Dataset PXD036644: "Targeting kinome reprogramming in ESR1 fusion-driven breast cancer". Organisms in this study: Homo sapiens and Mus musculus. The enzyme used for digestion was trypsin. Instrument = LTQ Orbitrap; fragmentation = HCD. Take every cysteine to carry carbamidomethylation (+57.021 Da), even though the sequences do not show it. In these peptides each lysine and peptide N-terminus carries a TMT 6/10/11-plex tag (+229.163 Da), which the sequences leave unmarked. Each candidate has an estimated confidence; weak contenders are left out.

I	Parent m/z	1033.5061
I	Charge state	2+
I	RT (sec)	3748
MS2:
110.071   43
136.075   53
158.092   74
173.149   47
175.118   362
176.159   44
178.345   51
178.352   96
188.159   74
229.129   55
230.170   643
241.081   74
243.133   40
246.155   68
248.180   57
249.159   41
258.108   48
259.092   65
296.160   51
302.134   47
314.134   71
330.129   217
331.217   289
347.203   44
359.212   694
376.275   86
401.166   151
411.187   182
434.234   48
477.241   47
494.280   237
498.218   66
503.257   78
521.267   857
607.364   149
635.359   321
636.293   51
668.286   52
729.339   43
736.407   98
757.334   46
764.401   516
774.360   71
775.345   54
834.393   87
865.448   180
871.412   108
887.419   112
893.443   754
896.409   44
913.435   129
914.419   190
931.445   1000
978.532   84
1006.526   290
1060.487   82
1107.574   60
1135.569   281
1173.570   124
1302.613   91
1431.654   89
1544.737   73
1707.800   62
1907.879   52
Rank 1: EYIEELEPPTDSSTAR [0.99]
Modified residues: only the fixed ones | Monoisotopic mass: 2065.0054 Da | Share of listed intensity explained: 86% | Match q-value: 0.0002 | Observed mass: 2064.998 Da
Labelled peaks: 175.118 (y1); 246.155 (y2); 347.203 (y3); 434.234 (y4); 521.267 (y5); 636.293 (y6); 834.393 (y8); 931.445 (y9); 1060.487 (y10); 1173.570 (y11); 1302.613 (y12); 1431.654 (y13); 1544.737 (y14); 1707.800 (y15); 359.212 (b1); 635.359 (b3); 764.401 (b4); 893.443 (b5); 1006.526 (b6); 1135.569 (b7); 158.092 (y1-NH3); 229.129 (y2-NH3); 503.257 (y5-H2O); 913.435 (y9-H2O); 914.419 (y9-NH3); 331.217 (a1); 494.280 (a2); 607.364 (a3); 736.407 (a4); 865.448 (a5); 978.532 (a6); 1107.574 (a7); 241.081 (EE-H2O internal); 243.133 (IE internal); 259.092 (EE internal); 296.160 (PPT internal); 314.134 (PTD internal); 401.166 (PTDS internal); 411.187 (PPTD internal); 498.218 (PPTDS internal); 136.075 (imm Y); 230.170 (tag ion)